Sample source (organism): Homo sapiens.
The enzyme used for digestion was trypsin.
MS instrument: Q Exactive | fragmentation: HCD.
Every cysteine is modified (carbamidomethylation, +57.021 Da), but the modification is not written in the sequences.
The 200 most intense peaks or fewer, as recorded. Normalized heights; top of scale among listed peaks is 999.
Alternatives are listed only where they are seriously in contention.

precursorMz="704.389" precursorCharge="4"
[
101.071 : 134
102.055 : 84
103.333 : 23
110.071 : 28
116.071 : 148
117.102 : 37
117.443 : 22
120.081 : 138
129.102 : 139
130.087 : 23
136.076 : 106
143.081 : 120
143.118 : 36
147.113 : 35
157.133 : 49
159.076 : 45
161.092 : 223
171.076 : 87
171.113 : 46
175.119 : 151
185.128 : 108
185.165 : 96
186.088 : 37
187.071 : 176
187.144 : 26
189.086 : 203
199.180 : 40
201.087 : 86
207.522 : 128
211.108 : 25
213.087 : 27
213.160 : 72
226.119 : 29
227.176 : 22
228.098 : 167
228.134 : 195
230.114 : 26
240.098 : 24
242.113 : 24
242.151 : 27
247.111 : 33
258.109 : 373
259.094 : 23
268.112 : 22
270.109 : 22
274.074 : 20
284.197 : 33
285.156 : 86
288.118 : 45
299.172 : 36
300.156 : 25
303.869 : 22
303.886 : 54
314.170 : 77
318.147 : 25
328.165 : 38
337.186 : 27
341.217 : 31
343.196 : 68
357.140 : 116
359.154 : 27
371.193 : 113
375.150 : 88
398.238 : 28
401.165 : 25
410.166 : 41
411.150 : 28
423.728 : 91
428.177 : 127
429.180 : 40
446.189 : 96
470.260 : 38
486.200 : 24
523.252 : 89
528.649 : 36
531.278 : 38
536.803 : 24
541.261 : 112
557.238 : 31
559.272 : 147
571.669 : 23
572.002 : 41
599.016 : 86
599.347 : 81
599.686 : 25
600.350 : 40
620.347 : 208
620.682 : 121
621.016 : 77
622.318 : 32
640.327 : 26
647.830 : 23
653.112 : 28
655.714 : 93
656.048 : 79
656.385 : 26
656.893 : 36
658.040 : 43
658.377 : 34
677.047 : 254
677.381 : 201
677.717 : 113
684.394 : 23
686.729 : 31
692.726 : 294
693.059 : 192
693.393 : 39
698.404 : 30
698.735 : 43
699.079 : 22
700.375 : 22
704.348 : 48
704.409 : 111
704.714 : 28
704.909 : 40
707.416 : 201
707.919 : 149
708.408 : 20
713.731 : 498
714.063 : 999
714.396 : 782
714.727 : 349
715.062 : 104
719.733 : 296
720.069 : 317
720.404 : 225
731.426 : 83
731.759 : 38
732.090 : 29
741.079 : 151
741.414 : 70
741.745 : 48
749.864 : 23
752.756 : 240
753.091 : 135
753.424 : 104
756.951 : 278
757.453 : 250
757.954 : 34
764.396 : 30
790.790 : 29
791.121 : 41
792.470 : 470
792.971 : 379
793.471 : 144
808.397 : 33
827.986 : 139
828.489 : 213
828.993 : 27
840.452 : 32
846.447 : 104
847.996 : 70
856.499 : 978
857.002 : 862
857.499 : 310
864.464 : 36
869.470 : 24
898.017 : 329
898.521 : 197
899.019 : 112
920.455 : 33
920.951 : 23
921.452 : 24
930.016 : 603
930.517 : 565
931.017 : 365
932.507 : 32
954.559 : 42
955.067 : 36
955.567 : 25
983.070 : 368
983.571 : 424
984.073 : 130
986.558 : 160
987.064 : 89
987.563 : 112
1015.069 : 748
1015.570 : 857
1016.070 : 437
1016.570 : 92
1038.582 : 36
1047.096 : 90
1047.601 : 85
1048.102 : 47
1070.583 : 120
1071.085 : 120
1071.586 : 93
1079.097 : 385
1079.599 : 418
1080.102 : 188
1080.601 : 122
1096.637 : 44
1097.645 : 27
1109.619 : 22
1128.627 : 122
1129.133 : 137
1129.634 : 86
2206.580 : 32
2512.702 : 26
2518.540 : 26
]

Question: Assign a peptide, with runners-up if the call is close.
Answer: STGEALVQGLM(ox)GAAVTLKNLTGLNQRR
Confidence in the match: 0.99
Other candidates: n/a

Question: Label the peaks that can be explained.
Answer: 175.119 [y1]; 656.893 [y11²⁺]; 707.416 [y12²⁺]; 756.951 [y13²⁺]; 792.470 [y14²⁺]; 528.649 [y14³⁺]; 827.986 [y15²⁺]; 856.499 [y16²⁺]; 930.016 [y17²⁺]; 620.347 [y17³⁺]; 986.558 [y18²⁺]; 658.040 [y18³⁺]; 1015.069 [y19²⁺]; 677.047 [y19³⁺]; 1079.097 [y20²⁺]; 719.733 [y20³⁺]; 1128.627 [y21²⁺]; 752.756 [y21³⁺]; 189.086 [b2]; 375.150 [b4]; 446.189 [b5]; 559.272 [b6]; 698.404 [y12-H2O²⁺]; 898.017 [y17-CH4SO²⁺]; 954.559 [y18-CH4SO²⁺]; 983.070 [y19-CH4SO²⁺]; 1047.096 [y20-CH4SO²⁺]; 1070.583 [y20-NH3²⁺]; 1096.637 [y21-CH4SO²⁺]; 171.076 [b2-H2O]; 228.098 [b3-H2O]; 357.140 [b4-H2O]; 428.177 [b5-H2O]; 541.261 [b6-H2O]; 640.327 [b7-H2O]; 161.092 [a2]; 531.278 [a6]; 143.081 [int AA]; 143.118 [int GL-CO]; 157.133 [int AL-CO]; 159.076 [int TG]; 171.113 [int GL]; 185.128 [int AL]; 185.165 [int LV-CO]; 186.088 [int QG]; 187.071 [int GE]; 201.087 [int EA]; 213.160 [int LV]; 228.134 [int VQ]; 240.098 [int GEA-H2O]; 242.151 [int AAV]; 258.109 [int GEA]; 270.109 [int TGE-H2O]; 284.197 [int ALV]; 285.156 [int VQG]; 288.118 [int TGE]; 299.172 [int QGL]; 314.170 [int EAL]; 318.147 [int GLM(ox)]; 341.217 [int LVQ]; 343.196 [int AAVT]; 359.154 [int TGEA]; 371.193 [int GEAL]; 398.238 [int LVQG]; 101.071 [Q immonium]; 102.055 [E immonium]; 429.180 [b5-H2O iso1]; 620.682 [y17³⁺ iso1]; 621.016 [y17³⁺ iso2]; 658.377 [y18³⁺ iso1]; 677.381 [y19³⁺ iso1]; 677.717 [y19³⁺ iso2]; 707.919 [y12²⁺ iso1]; 720.069 [y20³⁺ iso1]; 720.404 [y20³⁺ iso2]; 753.091 [y21³⁺ iso1]; 753.424 [y21³⁺ iso2]; 757.453 [y13²⁺ iso1]; 757.954 [y13²⁺ iso2]; 792.971 [y14²⁺ iso1]; 793.471 [y14²⁺ iso2]; 828.489 [y15²⁺ iso1]; 828.993 [y15²⁺ iso2]; 857.002 [y16²⁺ iso1]; 857.499 [y16²⁺ iso2]; 898.521 [y17-CH4SO²⁺ iso1]; 899.019 [y17-CH4SO²⁺ iso2]; 930.517 [y17²⁺ iso1]; 931.017 [y17²⁺ iso2]; 955.067 [y18-CH4SO²⁺ iso1]; 955.567 [y18-CH4SO²⁺ iso2]; 983.571 [y19-CH4SO²⁺ iso1]; 984.073 [y19-CH4SO²⁺ iso2]; 987.064 [y18²⁺ iso1]; 987.563 [y18²⁺ iso2]; 1015.570 [y19²⁺ iso1]; 1016.070 [y19²⁺ iso2]; 1016.570 [y19²⁺ iso3]; 1047.601 [y20-CH4SO²⁺ iso1]; 1048.102 [y20-CH4SO²⁺ iso2]; 1071.085 [y20-NH3²⁺ iso1]; 1071.586 [y20-NH3²⁺ iso2]; 1079.599 [y20²⁺ iso1]; 1080.102 [y20²⁺ iso2]; 1080.601 [y20²⁺ iso3]; 1129.133 [y21²⁺ iso1]; 1129.634 [y21²⁺ iso2]